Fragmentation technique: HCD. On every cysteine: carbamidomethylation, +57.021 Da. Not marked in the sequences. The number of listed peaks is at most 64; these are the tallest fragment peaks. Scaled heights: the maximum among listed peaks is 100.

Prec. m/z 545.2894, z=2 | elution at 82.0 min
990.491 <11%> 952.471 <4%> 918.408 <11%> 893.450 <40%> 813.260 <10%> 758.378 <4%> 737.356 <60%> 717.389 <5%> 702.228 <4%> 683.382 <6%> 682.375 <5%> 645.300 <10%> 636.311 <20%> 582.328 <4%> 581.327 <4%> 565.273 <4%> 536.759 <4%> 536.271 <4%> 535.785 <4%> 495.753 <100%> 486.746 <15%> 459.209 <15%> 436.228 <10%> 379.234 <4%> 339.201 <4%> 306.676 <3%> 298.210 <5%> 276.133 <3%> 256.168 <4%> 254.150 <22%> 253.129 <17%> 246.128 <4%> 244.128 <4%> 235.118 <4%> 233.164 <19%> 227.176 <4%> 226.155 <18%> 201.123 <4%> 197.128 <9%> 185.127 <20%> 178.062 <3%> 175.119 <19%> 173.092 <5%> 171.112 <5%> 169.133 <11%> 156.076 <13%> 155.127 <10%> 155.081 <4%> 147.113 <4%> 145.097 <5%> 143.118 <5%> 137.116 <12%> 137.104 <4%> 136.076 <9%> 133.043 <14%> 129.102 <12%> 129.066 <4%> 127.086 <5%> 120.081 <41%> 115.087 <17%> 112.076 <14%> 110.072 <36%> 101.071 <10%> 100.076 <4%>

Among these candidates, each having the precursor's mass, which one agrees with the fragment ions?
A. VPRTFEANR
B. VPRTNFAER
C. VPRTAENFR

Which one? C, VPRTAENFR. For the b and y ions, the match counts are 6 for A, 6 for B and 8 for C.

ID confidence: 90%
Ion assignments: 120.081 immonium F; 145.097 int(TA-28); 155.081 int(TA-18); 169.133 a2; 173.092 int(TA); 175.119 y1; 197.128 b2; 436.228 y3; 486.746 y8-18^2; 495.753 y8^2; 565.273 y4; 636.311 y5; 737.356 y6; 893.450 y7